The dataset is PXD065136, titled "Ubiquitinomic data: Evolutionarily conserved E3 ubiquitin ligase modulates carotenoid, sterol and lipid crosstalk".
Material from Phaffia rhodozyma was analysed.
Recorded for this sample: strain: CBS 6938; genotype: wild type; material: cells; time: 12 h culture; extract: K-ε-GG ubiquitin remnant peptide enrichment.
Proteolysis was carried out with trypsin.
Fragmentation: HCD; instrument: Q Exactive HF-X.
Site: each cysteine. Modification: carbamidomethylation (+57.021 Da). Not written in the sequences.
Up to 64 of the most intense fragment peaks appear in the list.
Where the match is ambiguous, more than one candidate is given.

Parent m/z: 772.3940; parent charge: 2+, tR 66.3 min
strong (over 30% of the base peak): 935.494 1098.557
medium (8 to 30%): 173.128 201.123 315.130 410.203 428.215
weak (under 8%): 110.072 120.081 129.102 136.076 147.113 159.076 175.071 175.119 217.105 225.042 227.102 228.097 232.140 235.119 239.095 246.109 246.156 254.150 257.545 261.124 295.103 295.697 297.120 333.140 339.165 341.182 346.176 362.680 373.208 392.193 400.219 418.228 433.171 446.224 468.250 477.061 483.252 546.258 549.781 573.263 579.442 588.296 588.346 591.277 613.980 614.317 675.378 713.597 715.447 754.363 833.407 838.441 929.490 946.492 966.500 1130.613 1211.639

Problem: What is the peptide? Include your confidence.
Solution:
* SSASLYPYSSAAIAR [99%]

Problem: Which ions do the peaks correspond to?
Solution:
ion	m/z
y(1)	175.12
y(2)	246.16
y(6)	588.35
y(7)	675.38
y(8)	838.44
y(9)	935.49
y(9)++	468.25
y(10)	1098.56
y(10)++	549.78
y(11)	1211.64
b(2)	175.07
b(3)	246.11
b(4)	333.14
b(5)	446.22
b(3)-H2O	228.10
b(4)-H2O	315.13
b(5)-H2O	428.22
b(6)-H2O	591.28
a(5)	418.23
SA internal	159.08
SL-CO internal	173.13
SL internal	201.12
YP internal	261.12
immonium Y	136.08